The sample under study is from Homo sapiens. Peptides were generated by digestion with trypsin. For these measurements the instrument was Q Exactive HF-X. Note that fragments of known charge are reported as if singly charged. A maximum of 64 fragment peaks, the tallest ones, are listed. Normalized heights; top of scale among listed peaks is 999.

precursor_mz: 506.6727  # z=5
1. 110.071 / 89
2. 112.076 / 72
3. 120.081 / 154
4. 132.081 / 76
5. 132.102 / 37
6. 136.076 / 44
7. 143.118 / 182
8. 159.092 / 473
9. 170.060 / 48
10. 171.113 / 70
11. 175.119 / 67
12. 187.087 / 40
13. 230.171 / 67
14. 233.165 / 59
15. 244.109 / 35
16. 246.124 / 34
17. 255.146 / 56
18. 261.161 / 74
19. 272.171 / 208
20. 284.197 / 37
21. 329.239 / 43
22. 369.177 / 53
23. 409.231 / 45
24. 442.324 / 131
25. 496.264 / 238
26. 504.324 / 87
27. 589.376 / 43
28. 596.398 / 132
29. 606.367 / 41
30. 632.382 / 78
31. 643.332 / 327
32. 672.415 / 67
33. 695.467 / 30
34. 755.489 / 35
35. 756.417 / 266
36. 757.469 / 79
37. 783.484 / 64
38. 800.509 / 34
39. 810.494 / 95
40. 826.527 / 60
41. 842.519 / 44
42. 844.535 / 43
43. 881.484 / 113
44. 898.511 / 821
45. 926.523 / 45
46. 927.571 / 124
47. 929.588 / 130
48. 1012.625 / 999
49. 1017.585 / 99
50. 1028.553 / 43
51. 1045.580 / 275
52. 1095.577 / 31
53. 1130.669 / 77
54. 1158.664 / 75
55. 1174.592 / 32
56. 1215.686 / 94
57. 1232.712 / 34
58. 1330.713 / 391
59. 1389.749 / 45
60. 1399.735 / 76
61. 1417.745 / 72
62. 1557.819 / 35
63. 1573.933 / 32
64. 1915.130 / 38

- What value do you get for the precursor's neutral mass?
  (m/z − 1.00728) × 5 = 2528.327 Da.

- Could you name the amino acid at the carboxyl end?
  That is arginine (R).

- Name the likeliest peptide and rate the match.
  1. (+229.16)-IRFHDFLGDSWGILFSHPR (0.99)

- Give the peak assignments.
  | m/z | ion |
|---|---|
| 110.071 | imm(H) |
| 120.081 | imm(F) |
| 143.118 | internal LG-CO |
| 159.092 | imm(W) |
| 171.113 | internal LG |
| 175.119 | y1 |
| 230.171 | tag ion |
| 233.165 | internal FL-CO |
| 244.109 | internal WG |
| 255.146 | y2-NH3 |
| 261.161 | internal FL |
| 272.171 | y2 |
| 284.197 | internal GIL |
| 409.231 | y3 |
| 496.264 | y4 |
| 643.332 | y5 |
| 755.489 | a4 |
| 756.417 | y6 |
| 783.484 | b4 |
| 881.484 | b5-NH3 |
| 898.511 | b5 |
| 926.523 | y8 |
| 1017.585 | a6 |
| 1028.553 | b6-NH3 |
| 1045.580 | b6 |
| 1095.577 | y9-NH3 |
| 1130.669 | a7 |
| 1158.664 | b7 |
| 1215.686 | b8 |
| 1330.713 | b9 |
| 1389.749 | a10 |
| 1399.735 | b10-H2O |
| 1417.745 | b10 |

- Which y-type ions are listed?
  y1, y2, y3, y4, y5, y6 and y8.